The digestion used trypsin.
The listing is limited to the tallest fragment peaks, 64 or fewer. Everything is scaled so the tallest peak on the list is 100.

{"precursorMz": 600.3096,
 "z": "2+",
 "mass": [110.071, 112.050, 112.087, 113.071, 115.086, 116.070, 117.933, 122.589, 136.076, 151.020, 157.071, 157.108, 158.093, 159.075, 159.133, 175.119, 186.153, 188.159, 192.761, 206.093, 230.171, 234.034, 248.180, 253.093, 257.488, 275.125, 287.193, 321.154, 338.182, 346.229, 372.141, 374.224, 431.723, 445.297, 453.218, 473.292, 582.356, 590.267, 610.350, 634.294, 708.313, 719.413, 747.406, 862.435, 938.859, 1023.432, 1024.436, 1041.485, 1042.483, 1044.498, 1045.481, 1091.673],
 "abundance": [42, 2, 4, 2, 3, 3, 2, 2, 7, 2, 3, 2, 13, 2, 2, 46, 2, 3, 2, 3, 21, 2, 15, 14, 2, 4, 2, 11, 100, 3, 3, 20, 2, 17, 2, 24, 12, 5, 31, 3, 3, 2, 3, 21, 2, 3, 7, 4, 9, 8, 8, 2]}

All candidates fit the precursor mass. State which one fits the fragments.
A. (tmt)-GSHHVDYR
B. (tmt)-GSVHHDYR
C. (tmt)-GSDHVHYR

Best fit: B

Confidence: firm
Identified fragments:
ion	m/z
Imm-H	110.071
Imm-R-NH3	112.087
Imm-Y	136.076
y1-H2O	157.108
y1-NH3	158.093
y1	175.119
intact tag	230.171
int HD	253.093
int HH	275.125
b1	287.193
y2-NH3	321.154
y2	338.182
a2	346.229
b2	374.224
b6²⁺	431.723
a3	445.297
b3	473.292
a4	582.356
y4	590.267
b4	610.350
a5	719.413
b5	747.406
b6	862.435